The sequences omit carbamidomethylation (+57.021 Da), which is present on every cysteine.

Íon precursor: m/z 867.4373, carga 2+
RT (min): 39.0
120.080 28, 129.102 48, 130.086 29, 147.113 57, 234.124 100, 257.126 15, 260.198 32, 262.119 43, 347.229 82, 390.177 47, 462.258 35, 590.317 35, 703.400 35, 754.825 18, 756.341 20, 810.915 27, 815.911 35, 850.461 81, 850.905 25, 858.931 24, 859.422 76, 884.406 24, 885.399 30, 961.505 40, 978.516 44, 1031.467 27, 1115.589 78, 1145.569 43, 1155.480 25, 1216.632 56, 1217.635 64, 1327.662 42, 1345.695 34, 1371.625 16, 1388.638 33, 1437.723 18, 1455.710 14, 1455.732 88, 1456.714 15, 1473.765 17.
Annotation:
ion	m/z
y1 +K	147.113
y2 +L	260.198
y3 +S	347.229
y4 +D	462.258
y5 +Q	590.317
y6 +L	703.400
y7 +F	850.461
y8 +Q	978.516
y9 +H	1115.589
y10 +T	1216.632
b2 +NF	262.119
b3 +Q	390.177
b6 +QTH	756.341
b7 +Q	884.406
b8 +F	1031.467
y1-H2O	129.102
y1-NH3	130.086
y8-NH3	961.505
y11-NH3	1327.662
y12-NH3	1455.732
a2	234.124
prec-NH3^2	858.931
QQ internal	257.126
F immonium	120.080
y10 M+1	1217.635
Possible identities: {"NFQQTHQFLQDSLK": "confident"}
Modified residues: none | Molecular formula: C77H116N22O24 | Cleavages seen: 12 of 13 | Protein match: Exocyst complex component Sec8 (SMACR_04404, A0A8S8ZPU4) | Residues: 125-138 | Observed mass: 1732.860 Da | Order not shown by the fragments: N1-F2

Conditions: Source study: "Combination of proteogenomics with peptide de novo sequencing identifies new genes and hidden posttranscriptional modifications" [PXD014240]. Taxon: Sordaria macrospora. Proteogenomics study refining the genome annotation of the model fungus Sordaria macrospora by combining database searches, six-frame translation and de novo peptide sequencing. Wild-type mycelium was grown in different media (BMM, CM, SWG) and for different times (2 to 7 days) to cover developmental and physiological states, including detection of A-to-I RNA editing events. Recorded for this sample: strain: R19027 (wild type); genotype: wild type; genome: PRJNA391581; material: mycelium; time: 7 days; medium: BMM liquid medium; method: trypsin digestion, pH 8. Enzymatic digestion was performed using trypsin.